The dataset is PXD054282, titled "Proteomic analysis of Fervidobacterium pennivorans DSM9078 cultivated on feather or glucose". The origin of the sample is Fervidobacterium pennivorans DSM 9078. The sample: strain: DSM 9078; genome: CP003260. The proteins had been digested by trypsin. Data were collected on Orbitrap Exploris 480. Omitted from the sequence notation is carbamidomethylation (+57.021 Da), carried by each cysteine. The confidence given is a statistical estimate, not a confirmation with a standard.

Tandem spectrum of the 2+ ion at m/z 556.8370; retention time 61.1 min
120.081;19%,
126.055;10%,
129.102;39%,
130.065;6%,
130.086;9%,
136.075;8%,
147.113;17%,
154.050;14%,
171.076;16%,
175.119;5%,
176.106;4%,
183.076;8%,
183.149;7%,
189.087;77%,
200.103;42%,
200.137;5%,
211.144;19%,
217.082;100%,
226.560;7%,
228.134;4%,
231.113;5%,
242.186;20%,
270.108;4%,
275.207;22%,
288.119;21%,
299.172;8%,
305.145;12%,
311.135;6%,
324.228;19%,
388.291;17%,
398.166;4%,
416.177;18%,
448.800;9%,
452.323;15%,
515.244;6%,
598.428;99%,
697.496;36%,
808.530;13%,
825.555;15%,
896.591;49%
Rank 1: SEAQVPILKK
Match probability: 99%
Formula: C50H89N13O15; Mass error: -0.6 ppm; Explained intensity: 85%; Bond coverage: 7 of 9; Source protein: Maltose-binding periplasmic protein (Ferpe_0984, H9UC51); Protein positions: 29-38; Organism: Fervidobacterium pennivorans; Precursor neutral mass: 1111.659 Da; Specificity: one end was not made by the enzyme; Order not fixed by the main ion series: S1-E2, P6-I7
Fragment ions: y1-H2O (129.102) | y1-NH3 (130.086) | y1 (147.113) | PI-CO internal (183.149) | a2 (189.087) | AQ internal (200.103) | QV-CO internal (200.137) | PI internal (211.144) | b2 (217.082) | QV internal (228.134) | LK internal (242.186) | b3-H2O (270.108) | y2 (275.207) | b3 (288.119) | AQV internal (299.172) | PIL internal (324.228) | y3 (388.291) | b4-H2O (398.166) | b4 (416.177) | y8^2+ (448.800) | PILK internal (452.323) | b5 (515.244) | y5 (598.428) | y6 (697.496) | y7-NH3 (808.530) | y7 (825.555) | y8 (896.591)